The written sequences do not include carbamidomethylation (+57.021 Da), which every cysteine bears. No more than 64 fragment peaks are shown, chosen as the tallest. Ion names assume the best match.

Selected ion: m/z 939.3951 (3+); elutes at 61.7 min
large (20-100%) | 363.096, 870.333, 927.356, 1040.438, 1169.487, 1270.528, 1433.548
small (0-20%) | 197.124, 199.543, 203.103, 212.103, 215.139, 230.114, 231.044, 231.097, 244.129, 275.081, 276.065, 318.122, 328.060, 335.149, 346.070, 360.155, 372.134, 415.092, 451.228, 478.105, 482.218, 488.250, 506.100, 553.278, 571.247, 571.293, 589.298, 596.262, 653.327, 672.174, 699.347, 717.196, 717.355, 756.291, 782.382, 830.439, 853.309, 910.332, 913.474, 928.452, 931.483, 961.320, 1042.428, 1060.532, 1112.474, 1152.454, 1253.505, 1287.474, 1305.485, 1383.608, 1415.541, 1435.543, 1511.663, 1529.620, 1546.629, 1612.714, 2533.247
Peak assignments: no ion series assigned
Candidate: no confident match
Observed mass: 2815.163 Da

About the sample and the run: This one is from Schistosoma mansoni. Experimental condition: material: esophageal fragment; time: adult, 45 days after mouse infection. Proteins were subjected to digestion with trypsin.